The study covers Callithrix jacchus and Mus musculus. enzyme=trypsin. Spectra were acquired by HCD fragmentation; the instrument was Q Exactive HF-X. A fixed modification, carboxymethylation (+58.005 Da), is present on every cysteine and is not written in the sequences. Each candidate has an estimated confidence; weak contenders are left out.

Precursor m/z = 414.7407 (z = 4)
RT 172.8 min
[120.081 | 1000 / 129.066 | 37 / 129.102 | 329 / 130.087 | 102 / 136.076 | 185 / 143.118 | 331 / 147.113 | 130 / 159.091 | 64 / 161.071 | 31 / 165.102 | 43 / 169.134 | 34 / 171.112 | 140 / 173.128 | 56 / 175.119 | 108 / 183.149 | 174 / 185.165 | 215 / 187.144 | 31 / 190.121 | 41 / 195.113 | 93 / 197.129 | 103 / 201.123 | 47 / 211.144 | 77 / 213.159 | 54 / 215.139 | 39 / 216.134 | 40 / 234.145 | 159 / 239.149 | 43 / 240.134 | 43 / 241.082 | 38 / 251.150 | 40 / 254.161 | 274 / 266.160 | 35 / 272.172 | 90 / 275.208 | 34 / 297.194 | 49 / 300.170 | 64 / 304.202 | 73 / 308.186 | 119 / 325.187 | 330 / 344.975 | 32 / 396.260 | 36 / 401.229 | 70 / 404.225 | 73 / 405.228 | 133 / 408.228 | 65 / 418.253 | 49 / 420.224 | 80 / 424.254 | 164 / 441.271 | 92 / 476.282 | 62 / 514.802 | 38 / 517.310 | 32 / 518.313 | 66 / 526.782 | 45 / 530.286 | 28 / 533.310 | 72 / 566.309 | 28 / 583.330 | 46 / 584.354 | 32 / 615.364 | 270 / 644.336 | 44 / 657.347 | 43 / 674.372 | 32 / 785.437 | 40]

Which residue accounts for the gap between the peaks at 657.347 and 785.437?
The observed gap, 128.090, agrees with the residue mass of lysine (K), 128.095.

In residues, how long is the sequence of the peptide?
13 residues long.

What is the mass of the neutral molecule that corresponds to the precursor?
1654.934 Da; that is (m/z − 1.00728) times 4.

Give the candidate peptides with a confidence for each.
  RPFQQKPLQLWSK, confident, 99%

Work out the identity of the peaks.
Imm-F 120.081; y1-H2O 129.102; b2 254.161; y2 234.145; y1 147.113; y1-NH3 130.087; y3 420.224; y4 533.310; b3 401.229; Imm-W 159.091; y5-NH3 644.336; b5 657.347; y2-H2O 216.134; b6 785.437

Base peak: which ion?
The ion Imm-F accounts for m/z 120.081: the immonium ion of phenylalanine.